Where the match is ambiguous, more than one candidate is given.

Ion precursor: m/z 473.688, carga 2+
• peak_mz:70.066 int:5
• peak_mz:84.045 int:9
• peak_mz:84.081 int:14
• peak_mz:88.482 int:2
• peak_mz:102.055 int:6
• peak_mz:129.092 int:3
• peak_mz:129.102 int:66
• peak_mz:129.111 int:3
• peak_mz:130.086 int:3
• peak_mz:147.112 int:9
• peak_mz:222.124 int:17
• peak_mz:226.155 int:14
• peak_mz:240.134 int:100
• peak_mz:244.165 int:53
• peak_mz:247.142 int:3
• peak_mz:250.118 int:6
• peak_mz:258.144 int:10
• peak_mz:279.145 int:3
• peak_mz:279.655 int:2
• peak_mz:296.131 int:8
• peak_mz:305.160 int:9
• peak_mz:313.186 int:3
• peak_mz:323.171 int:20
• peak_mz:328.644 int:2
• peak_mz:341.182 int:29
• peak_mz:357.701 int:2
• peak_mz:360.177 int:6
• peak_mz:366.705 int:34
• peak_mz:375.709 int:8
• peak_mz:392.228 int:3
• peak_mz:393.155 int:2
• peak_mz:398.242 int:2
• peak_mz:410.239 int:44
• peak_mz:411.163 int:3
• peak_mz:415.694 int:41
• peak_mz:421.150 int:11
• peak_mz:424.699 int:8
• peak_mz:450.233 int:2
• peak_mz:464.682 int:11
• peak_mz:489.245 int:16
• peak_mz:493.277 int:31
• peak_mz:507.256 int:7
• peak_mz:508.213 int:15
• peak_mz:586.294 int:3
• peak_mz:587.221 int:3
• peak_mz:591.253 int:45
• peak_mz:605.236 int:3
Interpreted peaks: 70.066 is immonium P | 84.045 is immonium E-H2O | 84.081 is immonium K-NH3 | 102.055 is a(1) | 129.102 is y(1)-H2O | 130.086 is y(1)-NH3 | 147.112 is y(1) | 226.155 is y(2)-H2O | 240.134 is b(2)-H2O | 244.165 is y(2) | 258.144 is b(2) | 296.131 is y(5)-H3PO4²⁺ | 313.186 is y(3)-H3PO4 | 341.182 is b(3)-H3PO4 | 360.177 is y(6)-H3PO4²⁺ | 393.155 is y(3)-H2O | 410.239 is y(4)-H3PO4 | 411.163 is y(3) | 421.150 is b(3)-H2O | 424.699 is parent-H3PO4²⁺ | 464.682 is parent-H2O²⁺ | 508.213 is y(4) | 591.253 is y(5)-H3PO4 | 605.236 is b(5)-H3PO4
Proposed peptide: EKT[Phospho]PS[Phospho]PK
How sure: 99%
Could also be: none
Modifications: phosphorylation on T3 and phosphorylation on S5 | Calculated mass: 945.3610 Da | Bonds covered: 5 of 6 | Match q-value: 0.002 | Residues the ladder does not order: E1-K2

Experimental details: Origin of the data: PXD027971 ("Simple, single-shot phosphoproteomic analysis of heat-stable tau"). The study covers Macaca mulatta and Rattus norvegicus. The proteins had been digested by trypsin. Instrument: Q Exactive.